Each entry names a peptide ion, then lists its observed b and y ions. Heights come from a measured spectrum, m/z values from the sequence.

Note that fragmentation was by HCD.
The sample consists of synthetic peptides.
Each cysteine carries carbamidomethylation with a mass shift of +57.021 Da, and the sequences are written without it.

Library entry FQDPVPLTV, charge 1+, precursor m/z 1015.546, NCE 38
118.086,2[y1] 219.134,79[y2] 276.134,61[b2] 332.218,11[y3] 391.161,100[b3] 429.271,55[y4] 488.214,20[b4] 528.339,3[y5] 587.282,6[b5]

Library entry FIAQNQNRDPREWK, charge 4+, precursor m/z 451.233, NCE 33
147.113,6[y1] 261.160,9[b2] 332.197,1[b3] 333.192,8[y2] 358.198,100[y5++] 514.590,2[y12+++] 618.336,1[y4] 671.834,5[y10++] 715.389,7[y5] 735.863,2[y11++]
771.382,2[y12++]

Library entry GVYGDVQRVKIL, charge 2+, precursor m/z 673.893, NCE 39
132.102,13[y1] 157.097,37[b2] 245.186,21[y2] 320.160,9[b3] 373.281,10[y3] 377.182,3[b4] 428.292,3[y7++] 472.349,2[y4] 492.209,5[b5] 595.848,4[y10++]
608.346,9[b11++] 628.450,15[y5] 719.336,25[b7] 756.509,30[y6] 855.577,73[y7] 875.437,16[b8] 970.604,25[y8] 974.505,5[b9] 1027.626,100[y9] 1102.600,23[b10]
1190.689,62[y10]

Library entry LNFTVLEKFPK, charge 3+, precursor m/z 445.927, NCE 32
147.113,18[y1] 228.134,40[b2] 244.166,92[y2] 260.168,2[y4++] 375.203,4[b3] 381.231,21[y6++] 391.234,47[y3] 430.766,30[y7++] 476.250,3[b4] 481.289,27[y8++]
519.329,34[y4] 546.808,1[b9++] 554.824,27[y9++] 575.319,3[b5] 595.334,2[b10++] 611.845,15[y10++] 648.372,60[y5] 761.456,100[y6] 860.524,57[y7] 961.572,48[y8]
1108.640,1[y9]

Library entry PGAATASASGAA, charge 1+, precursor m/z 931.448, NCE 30
155.081,12[b2] 226.119,59[b3] 297.156,100[b4] 305.146,8[y4] 376.183,4[y5] 398.203,44[b5] 463.215,10[y6] 469.241,56[b6] 534.252,9[y7] 556.273,56[b7]
627.310,42[b8] 635.299,14[y8] 714.342,36[b9] 771.363,18[b10] 842.400,31[b11]

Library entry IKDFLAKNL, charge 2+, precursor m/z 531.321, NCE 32
132.102,39[y1] 242.186,36[b2] 246.145,30[y2] 357.213,34[b3] 374.240,45[y3] 410.732,5[y7++] 445.277,48[y4] 465.774,32[b8++] 474.779,100[y8++] 504.282,18[b4]
558.361,18[y5] 617.366,11[b5] 688.403,27[b6] 705.429,32[y6] 820.456,82[y7] 948.551,27[y8]

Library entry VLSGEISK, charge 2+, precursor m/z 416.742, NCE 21
213.160,24[b2] 234.145,2[y2] 300.192,1[b3] 347.229,1[y3] 367.208,2[y7++] 533.293,4[y5] 620.325,100[y6] 733.409,17[y7]

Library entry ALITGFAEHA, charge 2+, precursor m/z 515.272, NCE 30
185.128,73[b2] 227.114,42[y2] 298.213,13[b3] 356.156,11[y3] 366.669,2[y7++] 399.260,8[b4] 423.211,6[y8++] 427.194,15[y4] 470.748,3[b9++] 574.262,11[y5]
631.283,56[y6] 732.331,100[y7] 803.430,9[b8] 845.415,45[y8]

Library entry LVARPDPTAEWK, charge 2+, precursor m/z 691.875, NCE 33
147.113,25[y1] 213.160,7[b2] 333.192,54[y2] 425.743,3[b8++] 440.298,9[b4] 461.261,4[b9++] 462.235,5[y3] 525.783,3[b10++] 533.272,6[y4] 585.799,2[y10++]
618.822,3[b11++] 635.333,2[y11++] 652.378,100[b6] 731.372,38[y6] 749.430,2[b7] 850.478,9[b8] 921.515,22[b9] 943.452,7[y8] 1050.558,96[b10] 1170.590,4[y10]
1236.637,12[b11]

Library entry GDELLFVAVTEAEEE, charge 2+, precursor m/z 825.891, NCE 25
148.060,86[y1] 277.103,65[y2] 302.098,36[b3] 415.182,67[b4] 477.183,32[y4] 528.266,60[b5] 606.225,19[y5] 675.335,74[b6] 707.273,93[y6] 774.403,81[b7]
806.341,32[y7] 845.440,57[b8] 877.379,100[y8] 944.509,32[b9] 976.447,36[y9] 1123.515,28[y10] 1374.679,21[b13]

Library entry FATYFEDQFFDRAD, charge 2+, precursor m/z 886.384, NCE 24
219.113,44[b2] 320.160,47[b3] 361.183,11[y3] 476.210,100[y4] 483.224,12[b4] 623.278,64[y5] 630.292,14[b5] 645.275,8[y10++] 726.807,10[y11++] 770.347,51[y6]
777.331,30[y12++] 784.346,27[b12++] 819.865,9[b13++] 898.405,25[y7] 1002.420,12[b8] 1013.432,51[y8] 1142.475,75[y9] 1149.489,11[b9] 1289.543,98[y10] 1452.607,28[y11]

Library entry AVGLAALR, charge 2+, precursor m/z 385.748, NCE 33
171.113,19[b2] 175.119,32[y1] 228.134,6[b3] 288.203,5[y2] 359.240,7[y3] 430.277,29[y4] 543.361,7[y5] 600.383,100[y6]